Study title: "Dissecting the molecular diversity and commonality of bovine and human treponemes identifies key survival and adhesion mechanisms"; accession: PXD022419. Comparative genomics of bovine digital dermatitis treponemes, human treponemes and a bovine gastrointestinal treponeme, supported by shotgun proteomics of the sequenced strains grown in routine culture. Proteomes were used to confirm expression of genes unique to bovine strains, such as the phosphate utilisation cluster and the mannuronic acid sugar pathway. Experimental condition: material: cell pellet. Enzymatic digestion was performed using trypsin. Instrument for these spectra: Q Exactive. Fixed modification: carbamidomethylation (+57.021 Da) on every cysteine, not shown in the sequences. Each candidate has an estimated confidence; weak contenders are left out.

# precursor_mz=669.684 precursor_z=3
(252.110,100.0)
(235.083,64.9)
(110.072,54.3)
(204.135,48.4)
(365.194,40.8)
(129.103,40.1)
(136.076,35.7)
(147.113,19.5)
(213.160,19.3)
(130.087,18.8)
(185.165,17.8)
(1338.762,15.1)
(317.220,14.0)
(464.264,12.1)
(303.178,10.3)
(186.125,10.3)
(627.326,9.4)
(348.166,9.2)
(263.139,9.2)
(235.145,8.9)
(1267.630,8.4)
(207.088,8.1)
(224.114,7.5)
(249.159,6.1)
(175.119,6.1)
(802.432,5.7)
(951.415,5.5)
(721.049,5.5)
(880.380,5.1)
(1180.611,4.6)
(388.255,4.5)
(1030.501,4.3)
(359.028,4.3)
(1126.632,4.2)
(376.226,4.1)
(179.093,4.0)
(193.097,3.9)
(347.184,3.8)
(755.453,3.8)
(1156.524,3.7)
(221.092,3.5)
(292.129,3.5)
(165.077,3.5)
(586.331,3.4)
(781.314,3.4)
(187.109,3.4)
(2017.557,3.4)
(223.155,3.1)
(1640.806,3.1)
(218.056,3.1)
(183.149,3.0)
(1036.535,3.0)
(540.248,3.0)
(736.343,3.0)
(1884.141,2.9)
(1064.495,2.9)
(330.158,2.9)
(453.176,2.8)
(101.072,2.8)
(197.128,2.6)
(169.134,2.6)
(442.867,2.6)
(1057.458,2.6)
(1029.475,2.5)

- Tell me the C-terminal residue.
  Lysine, K.

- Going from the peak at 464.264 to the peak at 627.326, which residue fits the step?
  Taking the difference yields 163.062, in agreement with tyrosine (Y), residue mass 163.063.

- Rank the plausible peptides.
  1. NHLVYISGPSHGEEVALGK | firm

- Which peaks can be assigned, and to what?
  b2: 252.11
b2-NH3: 235.08
imm H: 110.07
y2: 204.14
b3: 365.19
y1-H2O: 129.10
imm Y: 136.08
y1: 147.11
internal LV: 213.16
y1-NH3: 130.09
internal LV-CO: 185.17
y3: 317.22
b4: 464.26
y2-H2O: 186.13
b5: 627.33
b3-NH3: 348.17
internal VY: 263.14
internal VY-CO: 235.15
y13: 1267.63
a2: 224.11
y8: 802.43
y4: 388.26
internal LVY: 376.23
b3-H2O: 347.18
y2-NH3: 187.11
internal HGEE: 453.18

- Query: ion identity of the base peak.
  The signal at m/z 252.110 corresponds to b2, namely the first 2 residues (NH), charge 1+.

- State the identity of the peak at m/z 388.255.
  The signal at m/z 388.255 is annotated y4: the last 4 residues (ALGK), charge 1+.